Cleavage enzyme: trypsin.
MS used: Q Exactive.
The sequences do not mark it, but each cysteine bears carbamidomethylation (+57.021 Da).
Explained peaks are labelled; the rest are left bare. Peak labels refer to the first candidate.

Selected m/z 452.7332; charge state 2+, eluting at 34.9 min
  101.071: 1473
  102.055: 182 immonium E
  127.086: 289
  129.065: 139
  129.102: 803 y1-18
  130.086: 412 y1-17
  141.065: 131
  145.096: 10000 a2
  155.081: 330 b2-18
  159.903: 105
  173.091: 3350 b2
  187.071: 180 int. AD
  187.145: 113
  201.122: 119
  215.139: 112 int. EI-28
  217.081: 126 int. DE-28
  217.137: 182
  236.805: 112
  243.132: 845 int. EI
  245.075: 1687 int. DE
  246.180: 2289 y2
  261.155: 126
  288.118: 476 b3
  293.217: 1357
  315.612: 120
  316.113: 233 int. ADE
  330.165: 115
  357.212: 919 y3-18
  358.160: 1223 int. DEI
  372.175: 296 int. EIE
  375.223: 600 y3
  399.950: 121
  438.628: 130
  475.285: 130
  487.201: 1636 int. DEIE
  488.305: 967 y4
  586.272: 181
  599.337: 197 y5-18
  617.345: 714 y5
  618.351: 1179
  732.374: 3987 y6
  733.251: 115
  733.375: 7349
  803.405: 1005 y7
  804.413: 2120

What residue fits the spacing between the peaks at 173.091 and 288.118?
The gap equals 115.027 and corresponds to aspartate (D), which has a residue mass of 115.027.

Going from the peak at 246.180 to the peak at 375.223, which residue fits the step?
Difference 129.043, in line with glutamate (E) (residue mass 129.043).

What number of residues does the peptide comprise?
8 residues long.

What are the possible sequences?
TADEIEVK
Est. probability: 0.99